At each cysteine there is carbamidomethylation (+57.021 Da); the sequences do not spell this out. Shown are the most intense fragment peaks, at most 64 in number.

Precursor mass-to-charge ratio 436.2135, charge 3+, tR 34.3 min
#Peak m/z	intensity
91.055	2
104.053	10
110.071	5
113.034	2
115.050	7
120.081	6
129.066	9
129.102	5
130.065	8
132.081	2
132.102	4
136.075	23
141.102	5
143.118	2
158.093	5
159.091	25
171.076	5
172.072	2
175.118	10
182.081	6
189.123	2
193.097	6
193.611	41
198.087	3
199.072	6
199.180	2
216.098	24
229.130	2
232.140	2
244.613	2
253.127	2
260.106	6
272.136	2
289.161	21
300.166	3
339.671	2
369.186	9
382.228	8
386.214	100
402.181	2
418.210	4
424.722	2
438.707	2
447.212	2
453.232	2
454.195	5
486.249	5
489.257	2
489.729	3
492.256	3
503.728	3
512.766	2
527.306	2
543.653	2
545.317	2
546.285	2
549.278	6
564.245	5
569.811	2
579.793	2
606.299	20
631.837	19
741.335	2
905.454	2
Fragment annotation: 175.118 -> y1, 232.140 -> y2, 289.161 -> y3, 386.214 -> y4, 193.611 -> y4++, 549.278 -> y5, 606.299 -> y6, 424.722 -> y7++, 905.454 -> y8, 453.232 -> y8++, 216.098 -> b2, 402.181 -> b3, 158.093 -> y1-NH3, 272.136 -> y3-NH3, 369.186 -> y4-NH3, 198.087 -> b2-H2O, 199.072 -> b2-NH3, 741.335 -> b6-NH3, 115.050 -> int(GG), 300.166 -> int(GK[GG]), 486.249 -> int(WGK[GG]), 136.075 -> Imm-Y, 159.091 -> Imm-W
Peptide: TNWGK[GG]GYPGGR
Estimated confidence: 0.99
Could also be: none
Formula: C57H83N19O17
Precursor mass error: -2.1 ppm
Matched intensity: 66%
Organism: Mus musculus
Neutral mass: 1305.619 Da
Specificity: one end was not made by the enzyme

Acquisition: Species of origin: Mus musculus. Proteolysis was carried out with trypsin. MS instrument: Q Exactive | fragmentation: HCD.